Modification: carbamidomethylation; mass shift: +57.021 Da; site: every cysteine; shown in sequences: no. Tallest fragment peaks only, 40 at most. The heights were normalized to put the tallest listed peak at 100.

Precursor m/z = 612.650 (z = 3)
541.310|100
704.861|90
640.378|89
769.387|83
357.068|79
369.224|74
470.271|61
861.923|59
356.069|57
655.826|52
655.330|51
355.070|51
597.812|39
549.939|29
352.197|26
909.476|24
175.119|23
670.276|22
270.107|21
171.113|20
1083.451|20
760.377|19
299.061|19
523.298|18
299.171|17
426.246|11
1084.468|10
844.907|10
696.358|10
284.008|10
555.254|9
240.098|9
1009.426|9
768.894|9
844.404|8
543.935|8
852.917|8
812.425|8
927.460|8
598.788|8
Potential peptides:
- IGQQ[Deamidated]VDREPGDVATPPR	tentative
- IGQQVDREPGDVATPPR picked at isotope +1	tentative
Protein: Origin recognition complex subunit 6 (ORC6, Q9Y5N6)
Organism: Homo sapiens
Observed mass: 1834.928 Da
Annotated peaks, taking the likeliest candidate:
171.113 b2
175.119 y1
270.107 internal PGD
299.171 b3
352.197 y3-NH3
369.224 y3
470.271 y4
523.298 y5-H2O
541.310 y5
597.812 y11++
598.788 b11++
640.378 y6
655.330 y12++
655.826 y12++ M+1
696.358 y13-NH3++
704.861 y13++
760.377 y14-H2O++
769.387 y14++
812.425 y8
852.917 y16-H2O++
861.923 y16++
909.476 y9
927.460 b8

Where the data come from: The sample under study is from Homo sapiens. Protease for the digest: trypsin. The technique used to fragment the peptides was HCD.